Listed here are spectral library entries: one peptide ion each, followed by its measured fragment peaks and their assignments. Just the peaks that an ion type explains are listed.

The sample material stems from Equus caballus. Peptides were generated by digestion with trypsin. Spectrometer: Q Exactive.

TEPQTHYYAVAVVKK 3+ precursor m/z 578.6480
x 1177.673 relInt 3 annotation y10
x 1040.617 relInt 6 annotation y9
x 877.551 relInt 7 annotation y8
x 790.351 relInt 5 annotation internal PQTHYY
x 752.421 relInt 12 annotation y13^2+
x 714.489 relInt 6 annotation y7
x 695.382 relInt 4 annotation y12-NH3^2+
x 643.453 relInt 5 annotation y6
x 639.865 relInt 5 annotation y11^2+
x 627.291 relInt 11 annotation internal PQTHY
x 544.384 relInt 10 annotation y5
x 473.346 relInt 6 annotation y4
x 464.227 relInt 11 annotation internal PQTH
x 405.215 relInt 3 annotation internal YAVA
x 402.177 relInt 3 annotation internal THY
x 374.277 relInt 9 annotation y3
x 341.219 relInt 5 annotation internal AVAV
x 327.167 relInt 9 annotation internal PQT
x 309.157 relInt 3 annotation internal PQT-H2O
x 301.131 relInt 3 annotation internal HY
x 275.209 relInt 25 annotation y2
x 270.182 relInt 4 annotation internal VAV
x 257.198 relInt 5 annotation y2-H2O
x 242.150 relInt 3 annotation internal AVA
x 239.115 relInt 7 annotation internal TH
x 231.098 relInt 27 annotation b2
x 228.171 relInt 12 annotation internal VK
x 226.119 relInt 18 annotation internal PQ
x 203.103 relInt 100 annotation a2
x 198.124 relInt 5 annotation internal PQ-CO
x 171.113 relInt 6 annotation internal AV
x 147.113 relInt 16 annotation y1
x 143.118 relInt 5 annotation internal AV-CO
x 136.076 relInt 39 annotation Y immonium
x 130.087 relInt 12 annotation y1-NH3
x 129.103 relInt 84 annotation y1-H2O
x 110.072 relInt 9 annotation H immonium
x 102.056 relInt 11 annotation E immonium
x 101.072 relInt 13 annotation Q immonium
Confidence: near certain, 99%